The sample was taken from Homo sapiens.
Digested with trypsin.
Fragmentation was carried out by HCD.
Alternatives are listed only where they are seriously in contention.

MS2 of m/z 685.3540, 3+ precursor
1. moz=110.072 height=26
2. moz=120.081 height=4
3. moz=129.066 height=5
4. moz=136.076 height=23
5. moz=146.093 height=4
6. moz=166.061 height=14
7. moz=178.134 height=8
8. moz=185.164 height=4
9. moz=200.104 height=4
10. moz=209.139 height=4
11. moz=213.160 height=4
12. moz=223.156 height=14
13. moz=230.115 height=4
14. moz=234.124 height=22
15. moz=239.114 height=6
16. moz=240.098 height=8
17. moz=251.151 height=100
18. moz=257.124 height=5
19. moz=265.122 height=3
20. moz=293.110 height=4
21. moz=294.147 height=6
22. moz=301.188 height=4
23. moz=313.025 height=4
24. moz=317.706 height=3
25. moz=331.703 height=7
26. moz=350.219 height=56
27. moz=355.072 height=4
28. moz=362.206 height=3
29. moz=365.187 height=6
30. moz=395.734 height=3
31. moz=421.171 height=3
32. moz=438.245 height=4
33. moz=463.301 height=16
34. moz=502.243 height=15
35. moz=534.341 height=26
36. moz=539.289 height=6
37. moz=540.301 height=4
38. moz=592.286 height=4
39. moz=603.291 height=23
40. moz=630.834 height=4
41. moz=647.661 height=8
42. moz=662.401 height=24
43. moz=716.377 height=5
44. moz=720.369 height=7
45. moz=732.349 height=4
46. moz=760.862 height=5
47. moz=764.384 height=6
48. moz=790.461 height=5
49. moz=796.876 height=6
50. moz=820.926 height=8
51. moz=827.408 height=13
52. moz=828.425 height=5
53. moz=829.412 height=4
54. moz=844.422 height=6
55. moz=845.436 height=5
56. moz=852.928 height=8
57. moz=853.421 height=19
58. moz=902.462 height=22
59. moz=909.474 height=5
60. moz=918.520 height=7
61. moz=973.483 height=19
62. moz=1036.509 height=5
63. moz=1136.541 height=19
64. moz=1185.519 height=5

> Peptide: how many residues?
Residues: 17.

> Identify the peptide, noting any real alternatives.
LHVLAQQQYEQLTHAM[Oxidation]K, 99%

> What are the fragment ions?
251.15 [b2+], 350.22 [b3+], 110.07 [Imm-H], 534.34 [b5+], 662.40 [b6+], 603.29 [y5+], 136.08 [Imm-Y], 902.46 [y15++], 1136.54 [y9+], 973.48 [y8+], 463.30 [b4+], 502.24 [y4+], 223.16 [a2+], 827.41 [y7-NH3+], 647.66 [y16+++], 820.93 [y14-CH4SO++], 852.93 [y14++], 331.70 [b6++], 918.52 [b8+], 294.15 [y2+], 239.11 [int. TH], 844.42 [y7+], 365.19 [y3+], 257.12 [int. QQ], 716.38 [y6+], 760.86 [y12++], 790.46 [b7+], 909.47 [y8-CH4SO+], 845.44 [b14++], 213.16 [int. VL], 301.19 [y3-CH4SO+], 438.25 [y4-CH4SO+], 200.10 [int. AQ], 185.16 [int. VL-CO], 421.17 [int. QYE], 395.73 [b7++]